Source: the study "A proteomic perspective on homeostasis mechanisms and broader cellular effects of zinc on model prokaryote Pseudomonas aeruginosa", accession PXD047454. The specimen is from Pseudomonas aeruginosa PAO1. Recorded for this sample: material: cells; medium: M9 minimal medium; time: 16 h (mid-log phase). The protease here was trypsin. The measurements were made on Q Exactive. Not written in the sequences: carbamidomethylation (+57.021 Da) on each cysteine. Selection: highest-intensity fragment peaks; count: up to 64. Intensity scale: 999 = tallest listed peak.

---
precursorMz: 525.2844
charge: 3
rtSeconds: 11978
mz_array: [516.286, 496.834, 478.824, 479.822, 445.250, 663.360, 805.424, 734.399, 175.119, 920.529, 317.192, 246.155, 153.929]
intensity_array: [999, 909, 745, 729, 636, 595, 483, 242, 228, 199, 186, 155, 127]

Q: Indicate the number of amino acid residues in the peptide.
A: Residue count: 15.

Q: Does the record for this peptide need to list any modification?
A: None.

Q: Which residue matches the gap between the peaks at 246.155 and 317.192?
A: The gap comes to 71.037. The residue that fits is alanine (A), residue mass 71.037.

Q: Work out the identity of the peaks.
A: 175.12 y(1); 246.16 y(2); 317.19 y(3); 445.25 y(4); 516.29 y(5); 663.36 y(6); 734.40 y(7); 805.42 y(8)

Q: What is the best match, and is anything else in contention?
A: ADIQEVIAAFAQAAR (0.99)

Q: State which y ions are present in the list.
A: y1, y2, y3, y4, y5, y6, y7 and y8.

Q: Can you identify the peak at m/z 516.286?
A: m/z 516.286 is due to y(5), that is, the last 5 residues (AQAAR), charge 1+.

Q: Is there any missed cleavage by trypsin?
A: No missed cleavages.